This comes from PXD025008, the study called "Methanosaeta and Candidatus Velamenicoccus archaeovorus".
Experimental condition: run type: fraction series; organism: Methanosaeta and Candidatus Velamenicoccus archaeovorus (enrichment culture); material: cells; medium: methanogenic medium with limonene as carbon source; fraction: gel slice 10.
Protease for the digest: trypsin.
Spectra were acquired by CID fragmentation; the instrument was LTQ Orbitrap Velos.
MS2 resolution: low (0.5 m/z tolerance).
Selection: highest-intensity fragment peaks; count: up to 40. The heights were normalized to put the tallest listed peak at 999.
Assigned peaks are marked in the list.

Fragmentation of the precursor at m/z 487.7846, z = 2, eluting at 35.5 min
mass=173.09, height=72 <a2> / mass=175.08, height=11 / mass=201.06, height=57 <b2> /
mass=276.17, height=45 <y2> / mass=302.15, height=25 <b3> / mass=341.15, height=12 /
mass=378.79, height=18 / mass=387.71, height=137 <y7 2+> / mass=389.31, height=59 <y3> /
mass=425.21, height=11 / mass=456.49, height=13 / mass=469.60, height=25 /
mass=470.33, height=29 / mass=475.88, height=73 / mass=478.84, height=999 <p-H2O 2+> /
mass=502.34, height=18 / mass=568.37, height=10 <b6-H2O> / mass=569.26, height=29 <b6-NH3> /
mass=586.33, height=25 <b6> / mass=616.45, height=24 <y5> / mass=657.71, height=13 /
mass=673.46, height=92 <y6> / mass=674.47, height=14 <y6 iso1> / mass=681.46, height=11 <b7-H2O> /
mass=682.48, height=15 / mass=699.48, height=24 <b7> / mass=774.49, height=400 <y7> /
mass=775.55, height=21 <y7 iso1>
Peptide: SLTGNILTR (99%)
Modified residues: none
Bond coverage: 5 of 8
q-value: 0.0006
Residues the ladder does not order: S1-L2, N5-I6, T8-R9